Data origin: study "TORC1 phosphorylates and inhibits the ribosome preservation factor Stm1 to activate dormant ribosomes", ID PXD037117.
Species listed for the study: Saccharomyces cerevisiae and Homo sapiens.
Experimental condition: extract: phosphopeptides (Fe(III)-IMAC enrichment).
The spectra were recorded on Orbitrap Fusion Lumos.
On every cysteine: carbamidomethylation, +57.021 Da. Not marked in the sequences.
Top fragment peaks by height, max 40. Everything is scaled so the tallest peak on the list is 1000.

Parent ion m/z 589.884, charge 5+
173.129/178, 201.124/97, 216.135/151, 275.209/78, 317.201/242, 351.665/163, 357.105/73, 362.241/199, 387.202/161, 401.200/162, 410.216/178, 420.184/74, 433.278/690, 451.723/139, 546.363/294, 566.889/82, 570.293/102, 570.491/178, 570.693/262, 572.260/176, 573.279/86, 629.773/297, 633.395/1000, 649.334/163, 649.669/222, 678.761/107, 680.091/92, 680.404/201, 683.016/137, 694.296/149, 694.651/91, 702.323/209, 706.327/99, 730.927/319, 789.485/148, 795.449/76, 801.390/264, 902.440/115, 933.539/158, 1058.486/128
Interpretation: SKGHYEVTGS(ph)DDETGKLQGSGVSLASKK
How sure: good
Modified residues: phosphorylation on S10 | Molecular formula: C120H198N35O49P | Monoisotopic mass: 2944.3815 Da | Matched intensity: 85%
Interpreted peaks: internal VT-CO at 173.129, internal VT at 201.124, b2 at 216.135, y2 at 275.209, y6 2+ at 317.201, b6 2+ at 351.665, y3 at 362.241, b7 2+ at 401.200, b4 at 410.216, y4 at 433.278, b8 2+ at 451.723, y5 at 546.363, precursor-H3PO4 5+ at 570.293, precursor-H3PO4 5+ M+1 at 570.491, precursor-H3PO4 5+ M+2 at 570.693, b11-H3PO4 2+ at 572.260, b5 at 573.279, b12-H3PO4 2+ at 629.773, y6 at 633.395, b12 2+ at 678.761, y14 2+ at 680.404, b13-H3PO4 2+ at 694.296, b6 at 702.323, y15 2+ at 730.927, y8 at 789.485, y16 2+ at 795.449, b7 at 801.390, b8 at 902.440, y10 at 933.539, b21-H3PO4 2+ at 1058.486